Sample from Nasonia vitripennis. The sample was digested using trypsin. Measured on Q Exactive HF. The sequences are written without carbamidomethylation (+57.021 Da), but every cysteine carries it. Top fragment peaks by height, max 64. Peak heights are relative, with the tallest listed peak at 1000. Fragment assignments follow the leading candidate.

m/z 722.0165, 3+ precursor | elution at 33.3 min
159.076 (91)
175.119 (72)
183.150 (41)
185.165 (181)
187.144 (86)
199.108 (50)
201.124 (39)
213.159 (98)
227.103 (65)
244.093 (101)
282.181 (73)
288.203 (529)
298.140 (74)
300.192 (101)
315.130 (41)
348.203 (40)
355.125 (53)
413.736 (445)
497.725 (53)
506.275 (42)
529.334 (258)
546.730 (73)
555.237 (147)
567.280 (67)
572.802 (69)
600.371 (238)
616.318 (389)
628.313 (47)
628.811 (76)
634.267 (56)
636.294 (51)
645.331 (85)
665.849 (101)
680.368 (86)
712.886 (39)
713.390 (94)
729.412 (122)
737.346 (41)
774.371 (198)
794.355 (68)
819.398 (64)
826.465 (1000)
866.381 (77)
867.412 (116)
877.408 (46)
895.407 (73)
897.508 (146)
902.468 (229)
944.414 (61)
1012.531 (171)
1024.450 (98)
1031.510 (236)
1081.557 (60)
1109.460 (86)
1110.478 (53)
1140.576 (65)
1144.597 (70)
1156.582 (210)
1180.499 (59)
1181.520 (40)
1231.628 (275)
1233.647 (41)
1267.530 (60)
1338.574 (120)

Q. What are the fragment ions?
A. 529.334: y5 | 600.371: y6 | 729.412: y7 | 826.465: y8 | 413.736: y8^2+ | 897.508: y9 | 1012.531: y10 | 1140.576: y11 | 159.076: b2 | 506.275: b5 | 794.355: b7 | 895.407: b8 | 1024.450: b9 | 1267.530: b11 | 634.267: b11^2+ | 1338.574: b12 | 944.414: b18-NH3^2+ | 867.412: a8 | 282.181: internal-API | 298.140: internal-APE | 315.130: internal-QDA | 348.203: internal-PIH | 567.280: internal-PEAPTA | 636.294: internal-PIHCQ

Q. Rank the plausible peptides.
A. {"SAPIHCQTEQDAPEAPTAIK": "very strong, 99%"}
Another precursor seems to contribute: LVSLEKENQDLR [z=2] - 175.119: y1 | 213.159: b2 | 288.203: y2 | 300.192: b3 | 645.331: y5 | 774.371: y6 | 902.468: y7 | 1031.510: y8 | 1144.597: y9 | 1156.582: b10 | 1231.628: y10